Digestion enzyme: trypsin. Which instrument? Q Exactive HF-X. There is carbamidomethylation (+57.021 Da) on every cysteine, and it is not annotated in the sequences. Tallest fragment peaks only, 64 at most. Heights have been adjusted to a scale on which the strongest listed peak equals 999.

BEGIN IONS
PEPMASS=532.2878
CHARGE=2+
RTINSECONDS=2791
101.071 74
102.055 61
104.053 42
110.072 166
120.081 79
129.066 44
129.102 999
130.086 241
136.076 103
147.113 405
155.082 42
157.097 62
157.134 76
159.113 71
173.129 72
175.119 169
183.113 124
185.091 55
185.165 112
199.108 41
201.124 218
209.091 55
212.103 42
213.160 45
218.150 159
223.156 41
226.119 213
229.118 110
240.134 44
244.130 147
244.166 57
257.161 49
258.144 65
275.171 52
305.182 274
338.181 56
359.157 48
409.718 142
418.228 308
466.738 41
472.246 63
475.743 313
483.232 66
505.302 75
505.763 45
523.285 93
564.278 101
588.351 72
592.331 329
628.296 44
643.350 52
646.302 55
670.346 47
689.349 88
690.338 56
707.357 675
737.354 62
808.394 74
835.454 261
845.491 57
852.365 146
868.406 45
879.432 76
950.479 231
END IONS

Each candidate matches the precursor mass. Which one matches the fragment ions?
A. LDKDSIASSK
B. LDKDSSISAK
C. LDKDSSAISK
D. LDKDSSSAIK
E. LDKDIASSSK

B
For the b and y ions, the match counts are 10 for A, 13 for B, 11 for C, 11 for D and 9 for E.

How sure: 99%
Assigned peaks:
| m/z | ion |
|---|---|
| 129.102 | y1-H2O |
| 130.086 | y1-NH3 |
| 147.113 | y1 |
| 201.124 | a2 |
| 218.150 | y2 |
| 229.118 | b2 |
| 244.130 | internal DK |
| 305.182 | y3 |
| 359.157 | internal DKD |
| 409.718 | y8-NH3 2+ |
| 418.228 | y8 2+ |
| 466.738 | y9-H2O 2+ |
| 472.246 | b4 |
| 475.743 | y9 2+ |
| 505.302 | y5 |
| 523.285 | prec-H2O 2+ |
| 592.331 | y6 |
| 628.296 | b6-H2O |
| 646.302 | b6 |
| 689.349 | y7-H2O |
| 690.338 | y7-NH3 |
| 707.357 | y7 |
| 835.454 | y8 |
| 950.479 | y9 |